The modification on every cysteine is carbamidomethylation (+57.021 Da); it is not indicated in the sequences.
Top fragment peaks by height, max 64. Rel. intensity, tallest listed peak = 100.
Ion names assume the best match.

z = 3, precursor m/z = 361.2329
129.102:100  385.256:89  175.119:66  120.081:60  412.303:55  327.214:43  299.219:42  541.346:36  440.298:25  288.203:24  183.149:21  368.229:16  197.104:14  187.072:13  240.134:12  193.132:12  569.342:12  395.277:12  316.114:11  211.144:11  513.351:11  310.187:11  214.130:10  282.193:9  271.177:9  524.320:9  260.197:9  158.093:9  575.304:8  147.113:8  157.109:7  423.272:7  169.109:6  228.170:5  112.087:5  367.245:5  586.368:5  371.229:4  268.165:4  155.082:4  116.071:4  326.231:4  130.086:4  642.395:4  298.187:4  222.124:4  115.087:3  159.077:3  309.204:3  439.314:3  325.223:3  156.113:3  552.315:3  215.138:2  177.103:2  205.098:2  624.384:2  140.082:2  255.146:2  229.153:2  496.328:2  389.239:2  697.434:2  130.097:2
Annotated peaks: y(1) +R (175.119); y(2) +L (288.203); y(3) +P (385.256); y(3)^2 (193.132); y(4) +K (513.351); y(5) +E (642.395); b(2) +RG (214.130); b(3) +L (327.214); b(4) +L (440.298); b(5) +E (569.342); b(6) +K (697.434); y(1)-H2O (157.109); y(1)-NH3 (158.093); y(2)-NH3 (271.177); y(3)-H2O (367.245); y(3)-NH3 (368.229); y(4)-NH3 (496.328); y(5)-H2O (624.384); b(2)-NH3 (197.104); b(3)-H2O (309.204); b(3)-NH3 (310.187); b(4)-NH3 (423.272); b(5)-NH3 (552.315); b(7)-NH3^2 (389.239); a(3) (299.219); a(4) (412.303); precursor^2 (541.346); PL-CO internal (183.149); PL internal (211.144); LEK internal (371.229); imm. R-NH3 (112.087)
Peptide candidates:
1. RGLLEKPLR, 0.99
Modifications: none
Elemental formula: C48H88N16O12
Theoretical neutral mass: 1080.6768 Da

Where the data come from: Fragmented using HCD. The sample consists of synthetic peptides.